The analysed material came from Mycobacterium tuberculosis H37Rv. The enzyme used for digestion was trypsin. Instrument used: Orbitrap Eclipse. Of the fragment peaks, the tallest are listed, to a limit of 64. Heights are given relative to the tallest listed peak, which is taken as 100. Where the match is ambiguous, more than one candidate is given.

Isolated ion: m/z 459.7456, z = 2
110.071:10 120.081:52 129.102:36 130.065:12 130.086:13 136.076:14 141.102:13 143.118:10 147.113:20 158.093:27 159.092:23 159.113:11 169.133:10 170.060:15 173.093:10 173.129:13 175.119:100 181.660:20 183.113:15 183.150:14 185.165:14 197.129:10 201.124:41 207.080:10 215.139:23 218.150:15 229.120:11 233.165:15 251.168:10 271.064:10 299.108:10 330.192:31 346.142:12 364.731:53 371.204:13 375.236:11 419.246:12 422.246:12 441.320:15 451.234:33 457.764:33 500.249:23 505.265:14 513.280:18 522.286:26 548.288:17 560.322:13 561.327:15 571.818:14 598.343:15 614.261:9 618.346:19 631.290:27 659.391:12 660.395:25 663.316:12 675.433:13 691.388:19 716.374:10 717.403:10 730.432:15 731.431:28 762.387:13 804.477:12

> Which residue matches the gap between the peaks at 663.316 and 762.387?
The gap is 99.071, which matches valine (V), residue mass 99.068.

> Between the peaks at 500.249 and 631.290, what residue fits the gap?
Here the gap is 131.041, a match for methionine (M) with its residue mass of 131.040.

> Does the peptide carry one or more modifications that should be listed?
Nope.

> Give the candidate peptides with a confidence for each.
RVDEMIR (prob. 0.99)

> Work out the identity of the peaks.
y1 at 175.119 | y3 at 419.246 | y4 at 548.288 | y5 at 663.316 | y6 at 762.387 | b3 at 371.204 | b4 at 500.249 | b5 at 631.290 | y1-NH3 at 158.093 | b5-NH3 at 614.261 | precursor-NH3 2+ at 451.234

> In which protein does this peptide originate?
Iron-dependent extradiol dioxygenase (hsaC, P9WNW7), residues 100 to 106.